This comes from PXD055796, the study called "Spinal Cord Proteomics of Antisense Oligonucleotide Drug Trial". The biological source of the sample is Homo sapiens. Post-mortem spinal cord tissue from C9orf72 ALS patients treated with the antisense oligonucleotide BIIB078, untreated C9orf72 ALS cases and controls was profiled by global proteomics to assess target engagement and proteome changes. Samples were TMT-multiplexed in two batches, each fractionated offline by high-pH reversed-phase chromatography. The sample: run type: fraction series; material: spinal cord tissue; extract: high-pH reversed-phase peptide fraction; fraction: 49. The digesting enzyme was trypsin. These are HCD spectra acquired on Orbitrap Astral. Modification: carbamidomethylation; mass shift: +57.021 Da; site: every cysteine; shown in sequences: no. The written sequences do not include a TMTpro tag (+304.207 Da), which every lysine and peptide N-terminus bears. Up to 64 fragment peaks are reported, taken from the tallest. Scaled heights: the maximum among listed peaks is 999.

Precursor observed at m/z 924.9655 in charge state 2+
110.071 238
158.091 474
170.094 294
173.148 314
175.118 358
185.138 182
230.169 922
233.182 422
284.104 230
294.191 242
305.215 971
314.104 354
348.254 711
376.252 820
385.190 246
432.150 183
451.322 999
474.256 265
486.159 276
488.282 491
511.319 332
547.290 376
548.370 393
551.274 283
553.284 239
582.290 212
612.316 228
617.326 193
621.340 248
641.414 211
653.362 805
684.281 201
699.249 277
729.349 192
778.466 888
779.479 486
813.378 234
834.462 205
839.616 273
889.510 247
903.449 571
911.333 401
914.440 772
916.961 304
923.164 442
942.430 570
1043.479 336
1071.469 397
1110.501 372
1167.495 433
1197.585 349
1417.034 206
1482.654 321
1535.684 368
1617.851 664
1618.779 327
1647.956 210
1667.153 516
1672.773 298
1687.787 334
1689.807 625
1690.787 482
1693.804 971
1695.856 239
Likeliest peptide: AYNCEEPTEK [99%]
Mods: only the fixed ones
Chemical formula: C67[13C]14H127N15[15N]4O27S
Precursor mass error: -3.0 ppm
Share of listed intensity explained: 31%
Source protein: Peroxiredoxin-6 (PRDX6, P30041)
Protein's organism: Homo sapiens
Observed mass: 1847.916 Da
Specificity: one end was not made by the enzyme
Residues the ladder does not order: Y2-N3, P7-E9
Fragment matches:
110.071 238 ?
158.091 474 ?
170.094 294 ?
173.148 314 ?
175.118 358 ?
185.138 182 ?
230.169 922 ?
233.182 422 ?
284.104 230 ?
294.191 242 ?
305.215 971 cleaved tag
314.104 354 ?
348.254 711 a(1)
376.252 820 b(1)
385.190 246 ?
432.150 183 ?
451.322 999 y(1)
474.256 265 ?
486.159 276 ?
488.282 491 ?
511.319 332 a(2)
547.290 376 ?
548.370 393 ?
551.274 283 ?
553.284 239 ?
582.290 212 ?
612.316 228 ?
617.326 193 ?
621.340 248 ?
641.414 211 ?
653.362 805 b(3)
684.281 201 ?
699.249 277 ?
729.349 192 ?
778.466 888 y(4)
779.479 486 ?
813.378 234 b(4)
834.462 205 ?
839.616 273 ?
889.510 247 y(5)-H2O
903.449 571 ?
911.333 401 ?
914.440 772 a(5)
916.961 304 ?
923.164 442 ?
942.430 570 b(5)
1043.479 336 a(6)
1071.469 397 b(6)
1110.501 372 ?
1167.495 433 ?
1197.585 349 ?
1417.034 206 ?
1482.654 321 ?
1535.684 368 ?
1617.851 664 ?
1618.779 327 ?
1647.956 210 ?
1667.153 516 ?
1672.773 298 ?
1687.787 334 ?
1689.807 625 ?
1690.787 482 ?
1693.804 971 ?
1695.856 239 ?